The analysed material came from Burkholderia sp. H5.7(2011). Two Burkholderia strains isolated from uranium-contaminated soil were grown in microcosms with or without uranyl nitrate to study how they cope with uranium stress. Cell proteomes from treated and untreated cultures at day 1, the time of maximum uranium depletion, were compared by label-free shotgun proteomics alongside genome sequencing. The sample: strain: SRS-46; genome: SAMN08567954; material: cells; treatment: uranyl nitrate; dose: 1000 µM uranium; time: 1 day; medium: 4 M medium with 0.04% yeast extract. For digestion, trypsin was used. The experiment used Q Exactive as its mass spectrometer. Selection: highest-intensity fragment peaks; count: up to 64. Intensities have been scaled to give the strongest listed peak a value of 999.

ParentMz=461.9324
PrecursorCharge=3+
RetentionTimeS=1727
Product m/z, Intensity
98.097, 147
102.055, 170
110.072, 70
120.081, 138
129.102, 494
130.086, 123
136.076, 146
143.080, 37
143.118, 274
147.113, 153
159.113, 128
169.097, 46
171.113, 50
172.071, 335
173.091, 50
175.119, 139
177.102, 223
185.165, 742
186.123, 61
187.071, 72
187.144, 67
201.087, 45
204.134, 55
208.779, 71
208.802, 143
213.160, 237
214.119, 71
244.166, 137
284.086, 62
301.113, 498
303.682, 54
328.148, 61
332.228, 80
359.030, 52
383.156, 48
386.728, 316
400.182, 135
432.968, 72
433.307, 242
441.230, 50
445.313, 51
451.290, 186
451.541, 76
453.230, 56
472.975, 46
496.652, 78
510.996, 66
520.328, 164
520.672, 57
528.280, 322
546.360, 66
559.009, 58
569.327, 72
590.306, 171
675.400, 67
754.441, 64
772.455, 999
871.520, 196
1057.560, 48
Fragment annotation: 147.113 (y1 +K), 204.134 (y2 +G), 332.228 (y3 +K), 445.313 (y4 +L), 546.360 (y5 +T), 675.400 (y6 +E), 772.455 (y7 +P), 386.728 (y7²⁺), 871.520 (y8 +V), 213.160 (b2 +IV), 129.102 (y1-H2O), 130.086 (y1-NH3), 186.123 (y2-H2O), 754.441 (y7-H2O), 185.165 (a2), 301.113 (internal NGE), 328.148 (internal PET), 400.182 (internal VNGE), 569.327 (internal PETLK), 102.055 (imm. E)
First choice: IVNGEVPETLKGK (0.99)
PTMs: none
Calculated mass: 1382.7769 Da
Bonds covered: 9 of 12
Neutral mass: 1382.775 Da
Residues whose order the peaks leave open: I1-V2, N3-E5